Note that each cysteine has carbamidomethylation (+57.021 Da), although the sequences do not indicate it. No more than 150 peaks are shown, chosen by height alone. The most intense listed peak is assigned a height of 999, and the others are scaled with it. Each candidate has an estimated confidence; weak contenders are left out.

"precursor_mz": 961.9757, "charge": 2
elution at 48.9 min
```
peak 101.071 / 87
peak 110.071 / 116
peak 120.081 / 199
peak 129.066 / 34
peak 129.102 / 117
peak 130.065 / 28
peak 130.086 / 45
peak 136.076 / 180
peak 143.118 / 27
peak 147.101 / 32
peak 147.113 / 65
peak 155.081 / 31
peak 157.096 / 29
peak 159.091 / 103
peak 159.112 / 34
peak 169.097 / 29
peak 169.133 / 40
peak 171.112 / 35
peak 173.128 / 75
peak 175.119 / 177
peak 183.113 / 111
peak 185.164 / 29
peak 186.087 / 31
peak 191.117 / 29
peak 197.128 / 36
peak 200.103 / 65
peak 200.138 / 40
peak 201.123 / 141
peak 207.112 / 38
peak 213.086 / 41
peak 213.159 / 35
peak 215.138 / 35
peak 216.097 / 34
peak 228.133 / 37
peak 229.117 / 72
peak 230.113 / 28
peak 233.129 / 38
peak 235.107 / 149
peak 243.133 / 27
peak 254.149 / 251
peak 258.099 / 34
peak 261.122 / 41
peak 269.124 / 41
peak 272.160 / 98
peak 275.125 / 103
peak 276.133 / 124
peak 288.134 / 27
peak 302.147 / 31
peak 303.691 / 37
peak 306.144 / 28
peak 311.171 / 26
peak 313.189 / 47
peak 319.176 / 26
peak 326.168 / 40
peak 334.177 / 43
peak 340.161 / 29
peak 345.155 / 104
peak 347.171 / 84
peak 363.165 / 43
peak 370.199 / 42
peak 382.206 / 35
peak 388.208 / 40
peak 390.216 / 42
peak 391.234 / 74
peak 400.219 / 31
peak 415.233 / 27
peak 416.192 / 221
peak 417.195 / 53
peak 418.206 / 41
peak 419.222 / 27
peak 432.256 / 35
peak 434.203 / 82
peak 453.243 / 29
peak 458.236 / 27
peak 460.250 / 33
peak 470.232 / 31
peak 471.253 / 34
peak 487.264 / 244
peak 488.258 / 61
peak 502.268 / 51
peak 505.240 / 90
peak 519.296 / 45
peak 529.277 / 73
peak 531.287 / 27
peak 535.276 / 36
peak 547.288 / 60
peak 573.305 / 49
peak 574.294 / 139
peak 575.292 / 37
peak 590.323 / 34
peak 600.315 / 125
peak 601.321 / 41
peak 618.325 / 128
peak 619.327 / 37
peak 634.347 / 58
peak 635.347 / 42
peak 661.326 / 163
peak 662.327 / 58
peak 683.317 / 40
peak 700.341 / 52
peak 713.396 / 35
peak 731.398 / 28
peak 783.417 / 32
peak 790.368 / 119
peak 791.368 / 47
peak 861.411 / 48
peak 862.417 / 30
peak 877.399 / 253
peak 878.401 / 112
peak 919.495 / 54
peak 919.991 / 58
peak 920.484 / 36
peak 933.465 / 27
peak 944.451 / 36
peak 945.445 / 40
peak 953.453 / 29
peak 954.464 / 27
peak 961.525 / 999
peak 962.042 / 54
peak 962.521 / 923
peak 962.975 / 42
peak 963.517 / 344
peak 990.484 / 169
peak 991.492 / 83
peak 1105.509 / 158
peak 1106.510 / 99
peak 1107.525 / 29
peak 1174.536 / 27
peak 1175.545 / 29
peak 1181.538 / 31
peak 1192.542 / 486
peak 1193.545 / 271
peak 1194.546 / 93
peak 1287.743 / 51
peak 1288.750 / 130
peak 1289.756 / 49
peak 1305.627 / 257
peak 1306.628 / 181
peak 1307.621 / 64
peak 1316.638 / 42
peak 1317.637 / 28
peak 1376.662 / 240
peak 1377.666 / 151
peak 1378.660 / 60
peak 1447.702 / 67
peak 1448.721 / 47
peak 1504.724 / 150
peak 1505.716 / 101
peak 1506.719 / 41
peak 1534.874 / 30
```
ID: LSAFGAALSDLSESSPSQR [high, 99%]
Calculated monoisotopic mass: 1921.9381 Da
Precursor error: -0.7 ppm
Share of listed intensity explained: 49%
Backbone bonds with an ion: 15 of 18
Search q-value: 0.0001
Observed mass: 1921.937 Da
Peak labels:
1192.542,y11
1193.545,y11 isotope
1305.627,y12
877.399,y8
254.149,b3-H2O
487.264,y4
1376.662,y13
120.081,immonium F
1306.628,y12 isotope
175.119,y1
990.484,y9
661.326,y6
1105.509,y10
1377.666,y13 isotope
1504.724,y15
201.123,b2
574.294,y5
618.325,b7
600.315,b7-H2O
276.133,int AFG
790.368,y7
878.401,y8 isotope
183.113,b2-H2O
1505.716,y15 isotope
1106.510,y10 isotope
272.160,b3
1194.546,y11 2nd isotope
101.071,immonium Q
347.171,int AFGA
991.492,y9 isotope
173.128,a2
529.277,b6-H2O
229.117,int DL
1447.702,y14
200.103,int GAA
1307.621,y12 2nd isotope
1378.660,y13 2nd isotope
547.288,b6
662.327,y6 isotope
417.195,int LSES
791.368,y7 isotope
313.189,int GAAL
519.296,a6
363.165,int SAFG
1506.719,y15 2nd isotope
601.321,b7-H2O isotope
575.292,y5 isotope
619.327,b7 isotope
713.396,b8-H2O
129.066,int GA
216.097,int SQ
470.232,y4-NH3
953.453,parent-NH3 2+
1175.545,y11-H2O isotope
306.144,int SAF
458.236,b5-H2O
933.465,b10
288.134,int SAF-H2O
1174.536,y11-H2O
Probably mixed in: HHLFVPGPVNIPEPVIR/2 at m/z 961.04, with b2 275.125, b3 388.208, b4 535.276, b5 634.347, b6 731.398, y12 1287.743

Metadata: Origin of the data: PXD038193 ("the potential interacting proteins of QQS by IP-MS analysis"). Sample: Arabidopsis thaliana. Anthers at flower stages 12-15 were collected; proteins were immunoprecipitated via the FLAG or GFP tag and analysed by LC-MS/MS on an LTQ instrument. Conditions of this sample: material: anthers; time: flower stage 12-15; genotype: wild type; extract: anti-FLAG immunoprecipitation. The digest was prepared with trypsin. MS instrument: LTQ | fragmentation: HCD.